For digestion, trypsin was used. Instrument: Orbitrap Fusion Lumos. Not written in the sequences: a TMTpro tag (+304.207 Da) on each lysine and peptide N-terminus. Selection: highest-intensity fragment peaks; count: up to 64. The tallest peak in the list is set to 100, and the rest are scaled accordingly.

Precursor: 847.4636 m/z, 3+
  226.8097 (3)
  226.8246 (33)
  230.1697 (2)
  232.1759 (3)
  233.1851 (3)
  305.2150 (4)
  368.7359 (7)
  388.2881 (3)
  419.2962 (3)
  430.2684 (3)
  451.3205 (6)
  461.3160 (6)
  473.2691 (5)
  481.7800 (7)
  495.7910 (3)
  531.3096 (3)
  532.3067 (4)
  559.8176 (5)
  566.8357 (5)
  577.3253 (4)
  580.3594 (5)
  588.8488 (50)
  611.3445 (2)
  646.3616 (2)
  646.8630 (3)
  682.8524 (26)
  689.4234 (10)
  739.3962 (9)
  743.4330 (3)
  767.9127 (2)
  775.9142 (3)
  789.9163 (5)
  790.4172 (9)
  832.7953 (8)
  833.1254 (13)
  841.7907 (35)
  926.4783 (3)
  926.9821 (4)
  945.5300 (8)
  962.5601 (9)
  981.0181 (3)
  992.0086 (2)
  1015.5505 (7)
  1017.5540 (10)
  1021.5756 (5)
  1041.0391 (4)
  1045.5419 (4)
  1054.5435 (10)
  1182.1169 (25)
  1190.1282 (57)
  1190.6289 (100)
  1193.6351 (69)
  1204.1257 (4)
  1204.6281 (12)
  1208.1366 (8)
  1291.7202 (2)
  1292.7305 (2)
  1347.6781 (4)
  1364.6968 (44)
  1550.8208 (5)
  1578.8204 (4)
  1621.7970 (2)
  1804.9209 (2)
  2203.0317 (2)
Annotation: 451.32 = y1+ | 580.36 = y2+ | 368.74 = y3++ | 962.56 = y5+ | 481.78 = y5++ | 532.31 = y6++ | 588.85 = y7++ | 1291.72 = y8+ | 646.36 = y8++ | 1550.82 = y11+ | 775.91 = y11++ | 926.48 = y14++ | 461.32 = b1+ | 689.42 = b3+ | 430.27 = b5++ | 495.79 = b6++ | 531.31 = b7++ | 559.82 = b8++ | 1364.70 = b10+ | 682.85 = b10++ | 739.40 = b11++ | 1578.82 = b12+ | 789.92 = b12++ | 1804.92 = b14+ | 981.02 = b15++ | 1045.54 = b16++ | 945.53 = y5-NH3+ | 473.27 = y5-NH3++ | 743.43 = b4-NH3+ | 1347.68 = b10-NH3+ | 841.79 = precursor-NH3+++ | 305.22 = cleaved tag | 926.98 = y14++ 13C | 1292.73 = y8+ 13C
Interpretation: RVEAVMAGMDITPEREK
Confidence: high, 99%
Modifications: only the fixed ones
Molecular formula: C96[13C]14H188N26[15N]4O33S2
Error: -2.3 ppm
Backbone bonds with an ion: 13 of 16
Order taken from the database: V2-E3, A4-V5, P13-E14